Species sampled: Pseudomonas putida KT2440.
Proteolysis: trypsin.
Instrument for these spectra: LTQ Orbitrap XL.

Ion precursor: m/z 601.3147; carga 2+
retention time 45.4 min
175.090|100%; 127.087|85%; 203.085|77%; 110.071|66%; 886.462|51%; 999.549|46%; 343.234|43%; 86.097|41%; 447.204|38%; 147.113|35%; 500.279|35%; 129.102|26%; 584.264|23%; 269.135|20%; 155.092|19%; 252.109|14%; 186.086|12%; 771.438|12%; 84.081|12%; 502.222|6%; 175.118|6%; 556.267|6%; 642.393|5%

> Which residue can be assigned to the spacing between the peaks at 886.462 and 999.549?
gap=113.087; residue=leucine or isoleucine (L/I); residue mass=113.084

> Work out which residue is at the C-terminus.
Residue: lysine (K).

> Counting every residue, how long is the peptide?
Its length is 11 residues.

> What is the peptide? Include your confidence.
AMLDENGKPVK
Estimated confidence: 99%

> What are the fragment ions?
84.081 imm(K-NH3) | 86.097 imm(L/I) | 129.102 y_1-H2O+ | 147.113 y_1+ | 175.090 a_2+ | 203.085 b_2+ | 343.234 y_3+ | 500.279 y_9++ | 642.393 y_6+ | 771.438 y_7+ | 886.462 y_8+ | 999.549 y_9+

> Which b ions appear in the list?
b2.